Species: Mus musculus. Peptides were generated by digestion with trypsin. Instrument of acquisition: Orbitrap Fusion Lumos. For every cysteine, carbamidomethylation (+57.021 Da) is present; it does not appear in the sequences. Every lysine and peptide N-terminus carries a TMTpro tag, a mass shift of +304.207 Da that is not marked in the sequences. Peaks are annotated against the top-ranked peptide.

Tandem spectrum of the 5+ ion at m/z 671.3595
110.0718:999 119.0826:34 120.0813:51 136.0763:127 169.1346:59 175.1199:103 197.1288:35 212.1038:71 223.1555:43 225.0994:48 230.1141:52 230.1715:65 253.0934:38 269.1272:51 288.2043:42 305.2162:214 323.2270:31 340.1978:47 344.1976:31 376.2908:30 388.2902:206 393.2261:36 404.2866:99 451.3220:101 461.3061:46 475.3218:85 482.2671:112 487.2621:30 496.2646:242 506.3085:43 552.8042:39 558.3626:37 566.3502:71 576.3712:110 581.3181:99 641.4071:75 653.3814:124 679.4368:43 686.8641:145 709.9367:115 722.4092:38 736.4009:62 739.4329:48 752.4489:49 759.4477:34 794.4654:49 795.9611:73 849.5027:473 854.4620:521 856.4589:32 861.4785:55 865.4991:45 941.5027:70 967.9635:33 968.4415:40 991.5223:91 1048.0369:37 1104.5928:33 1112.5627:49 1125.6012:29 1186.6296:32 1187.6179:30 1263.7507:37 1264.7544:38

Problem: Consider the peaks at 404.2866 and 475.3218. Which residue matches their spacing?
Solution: The gap is 71.0352, which matches alanine (A), residue mass 71.0371.

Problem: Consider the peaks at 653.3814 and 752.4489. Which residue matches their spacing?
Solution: Gap 99.0675: valine (V), residue mass 99.0684.

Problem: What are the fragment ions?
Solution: 175.1199 [y1+]; 393.2261 [y3+]; 506.3085 [y4+]; 653.3814 [y5+]; 752.4489 [y6+]; 849.5027 [y7+]; 641.4071 [y8++]; 709.9367 [y9++]; 795.9611 [y11++]; 861.4785 [y12++]; 941.5027 [y13++]; 404.2866 [b1+]; 475.3218 [b2+]; 576.3712 [b3+]; 739.4329 [b4+]; 854.4620 [b5+]; 991.5223 [b6+]; 496.2646 [b6++]; 552.8042 [b7++]; 581.3181 [b8++]; 686.8641 [b10++]; 736.4009 [b11++]; 967.9635 [b15++]; 558.3626 [b3-H2O+]; 487.2621 [b6-H2O++]; 376.2908 [a1+]; 169.1346 [int. PV-CO]; 197.1288 [int. PV]; 212.1038 [int. PN]; 225.0994 [int. DH-CO]; 253.0934 [int. DH]; 269.1272 [int. GPN]; 344.1976 [int. PVF]; 110.0718 [imm H]; 120.0813 [imm F]; 136.0763 [imm Y]; 305.2162 [tag ion]

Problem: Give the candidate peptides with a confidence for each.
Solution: VATYDHIGPNVCMGDHKPVFLAFR
Probability correct: 0.99

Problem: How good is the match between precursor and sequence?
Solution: The error is +3.1 ppm, given a calculated m/z of 671.3574.

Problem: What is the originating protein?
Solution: Inositol polyphosphate-5-phosphatase A (Inpp5a, Q7TNC9), residues 370 to 393.

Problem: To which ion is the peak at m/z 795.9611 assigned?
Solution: At m/z 795.9611: y11++, corresponding to the last 11 residues (GDHKPVFLAFR), charge 2+.

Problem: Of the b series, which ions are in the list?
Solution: b1, b2, b3, b4, b5, b6, b7, b8, b10, b11 and b15.